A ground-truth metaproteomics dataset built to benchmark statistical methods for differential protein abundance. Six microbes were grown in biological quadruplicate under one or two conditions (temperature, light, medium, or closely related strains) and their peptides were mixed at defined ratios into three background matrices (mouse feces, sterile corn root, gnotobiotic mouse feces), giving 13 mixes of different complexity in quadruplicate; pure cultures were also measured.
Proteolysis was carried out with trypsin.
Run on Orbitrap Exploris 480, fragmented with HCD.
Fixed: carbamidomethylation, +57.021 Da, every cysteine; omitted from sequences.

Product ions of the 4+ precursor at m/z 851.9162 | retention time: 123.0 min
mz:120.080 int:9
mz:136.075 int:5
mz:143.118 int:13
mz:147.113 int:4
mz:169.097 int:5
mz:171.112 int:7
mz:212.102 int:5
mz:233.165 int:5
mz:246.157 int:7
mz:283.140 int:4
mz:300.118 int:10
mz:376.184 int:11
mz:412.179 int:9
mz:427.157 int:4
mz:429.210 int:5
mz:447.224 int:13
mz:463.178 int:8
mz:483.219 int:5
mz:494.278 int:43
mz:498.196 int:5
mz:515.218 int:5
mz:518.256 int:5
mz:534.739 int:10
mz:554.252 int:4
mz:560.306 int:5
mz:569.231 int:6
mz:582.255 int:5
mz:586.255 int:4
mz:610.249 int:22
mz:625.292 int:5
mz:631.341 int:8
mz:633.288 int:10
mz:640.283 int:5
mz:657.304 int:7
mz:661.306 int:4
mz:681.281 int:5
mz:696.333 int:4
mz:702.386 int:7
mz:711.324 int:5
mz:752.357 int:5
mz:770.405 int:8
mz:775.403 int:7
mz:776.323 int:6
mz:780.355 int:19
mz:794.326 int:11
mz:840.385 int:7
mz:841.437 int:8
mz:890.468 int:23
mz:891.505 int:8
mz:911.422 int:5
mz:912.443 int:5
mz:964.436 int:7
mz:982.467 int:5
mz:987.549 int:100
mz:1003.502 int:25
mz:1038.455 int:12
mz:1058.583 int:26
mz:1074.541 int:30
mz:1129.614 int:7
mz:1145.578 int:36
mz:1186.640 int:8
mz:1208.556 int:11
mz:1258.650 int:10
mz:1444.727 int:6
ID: AVPSDYFPSPFPNAEAAAASNNGAAPPDFSLIAK, 0.90
Error: -0.1 ppm; Share of listed intensity explained: 49%; Cleavages seen: 10 of 33; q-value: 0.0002; Order not fixed by the main ion series: A1-V2, P3-Y6, P8-S9, P10-F11, P12-N22, P26-A33
Peak identities: 120.080 -> imm F; 136.075 -> imm Y; 143.118 -> a2; 147.113 -> y1; 171.112 -> b2; 283.140 -> internal PNA; 300.118 -> internal PSD; 412.179 -> internal PNAE; 429.210 -> internal FPSP; 463.178 -> internal PSDY; 483.219 -> internal PNAEA; 494.278 -> y9^2+; 554.252 -> internal PNAEAA; 610.249 -> internal PSDYF; 633.288 -> b6; 752.357 -> a7; 780.355 -> b7; 964.436 -> b9; 987.549 -> y9; 1058.583 -> y10; 1129.614 -> y11; 1186.640 -> y12; 1208.556 -> b11